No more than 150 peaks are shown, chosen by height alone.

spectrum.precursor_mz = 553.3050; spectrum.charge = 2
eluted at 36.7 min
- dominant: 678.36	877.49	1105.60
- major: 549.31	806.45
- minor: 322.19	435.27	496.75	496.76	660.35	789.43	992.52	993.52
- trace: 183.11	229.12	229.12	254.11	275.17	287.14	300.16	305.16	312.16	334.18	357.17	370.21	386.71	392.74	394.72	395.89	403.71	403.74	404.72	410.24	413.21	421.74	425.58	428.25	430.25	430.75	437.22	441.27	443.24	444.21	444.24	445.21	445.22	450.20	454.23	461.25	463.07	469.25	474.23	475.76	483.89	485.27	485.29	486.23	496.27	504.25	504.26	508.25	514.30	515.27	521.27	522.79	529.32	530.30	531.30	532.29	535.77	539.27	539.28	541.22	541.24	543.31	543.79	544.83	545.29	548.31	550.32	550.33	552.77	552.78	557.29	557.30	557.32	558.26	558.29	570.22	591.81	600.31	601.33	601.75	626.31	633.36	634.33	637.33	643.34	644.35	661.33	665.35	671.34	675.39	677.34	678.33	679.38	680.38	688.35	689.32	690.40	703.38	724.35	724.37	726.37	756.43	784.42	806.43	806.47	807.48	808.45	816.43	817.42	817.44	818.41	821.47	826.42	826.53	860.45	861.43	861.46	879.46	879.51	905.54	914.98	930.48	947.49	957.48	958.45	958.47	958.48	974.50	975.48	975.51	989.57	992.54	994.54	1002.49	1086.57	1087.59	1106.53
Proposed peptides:
1. LDAKENIFR, 99%
Modifications: none; Calculated mass: 1104.5928 Da; Precursor mass error: +2.4 ppm; Share of listed intensity explained: 74%; Cleavage: one end was not made by the enzyme; Residues whose order the peaks leave open: F8-R9
Fragment matches:
y2: 322.19
y3: 435.27
y4: 549.31
y5: 678.36
y6: 806.45
y7: 877.49
y8: 992.52
y8++: 496.76
b2: 229.12
b3: 300.16
b4: 428.25
b5: 557.29
b6: 671.34
b7: 784.42
y2-NH3: 305.16
y4-NH3: 532.29
y5-H2O: 660.35
y5-NH3: 661.33
y6-NH3: 789.43
y6-H2O++: 394.72
y7-NH3: 860.45
y8-H2O: 974.50
y8-NH3: 975.48
b4-H2O: 410.24
b5-H2O: 539.28
a6: 643.34
a7: 756.43
prec: 1105.60
internal-DAKE: 444.21
internal-KENI: 485.27
internal-ENIF: 504.25
y4 isotope: 550.32
y7-NH3 isotope: 861.46
y8-H2O isotope: 975.51
y8 isotope: 993.52

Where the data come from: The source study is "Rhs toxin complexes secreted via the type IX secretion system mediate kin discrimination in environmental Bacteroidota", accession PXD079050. Sample species: Chryseobacterium nematophagum. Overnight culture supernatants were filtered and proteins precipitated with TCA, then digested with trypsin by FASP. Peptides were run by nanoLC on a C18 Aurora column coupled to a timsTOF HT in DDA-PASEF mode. Experimental condition: material: culture supernatant (secreted proteins); time: overnight culture; extract: TCA precipitation. The protease used was trypsin. Spectrometer: timsTOF HT.